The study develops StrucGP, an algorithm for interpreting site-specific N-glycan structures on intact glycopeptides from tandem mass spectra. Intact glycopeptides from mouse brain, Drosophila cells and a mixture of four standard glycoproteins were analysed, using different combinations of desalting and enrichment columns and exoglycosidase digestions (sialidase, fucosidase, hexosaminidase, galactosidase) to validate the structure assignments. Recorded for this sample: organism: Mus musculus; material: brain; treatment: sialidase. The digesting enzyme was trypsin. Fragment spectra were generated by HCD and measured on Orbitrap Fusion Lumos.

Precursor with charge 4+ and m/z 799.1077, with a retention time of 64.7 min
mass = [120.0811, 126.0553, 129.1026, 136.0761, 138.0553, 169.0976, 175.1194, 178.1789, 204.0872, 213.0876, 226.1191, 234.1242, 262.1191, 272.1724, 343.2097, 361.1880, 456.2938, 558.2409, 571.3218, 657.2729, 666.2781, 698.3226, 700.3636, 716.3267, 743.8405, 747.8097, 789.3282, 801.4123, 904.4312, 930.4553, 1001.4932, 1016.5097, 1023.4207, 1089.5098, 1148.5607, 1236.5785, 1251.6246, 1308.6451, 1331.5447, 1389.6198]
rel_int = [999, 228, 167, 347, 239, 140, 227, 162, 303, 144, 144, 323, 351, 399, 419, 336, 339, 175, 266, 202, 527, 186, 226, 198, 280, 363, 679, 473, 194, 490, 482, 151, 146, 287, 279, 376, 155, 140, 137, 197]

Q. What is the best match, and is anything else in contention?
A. RTDSTHSSNESEYTFSSEFAETEDIAPR
Est. probability: 99%

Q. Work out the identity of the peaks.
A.
120.0811 immonium F
789.3282 b14-H2O++
666.2781 b12++
930.4553 y8
1001.4932 y9
801.4123 y7
343.2097 y3
272.1724 y2
747.8097 b13++
136.0761 immonium Y
456.2938 y4
1148.5607 y10
571.3218 y5
175.1194 y1
700.3636 y6
657.2729 b12-H2O++
698.3226 b6
558.2409 b10++
1023.4207 b18++
169.0976 int. AP
1331.5447 b12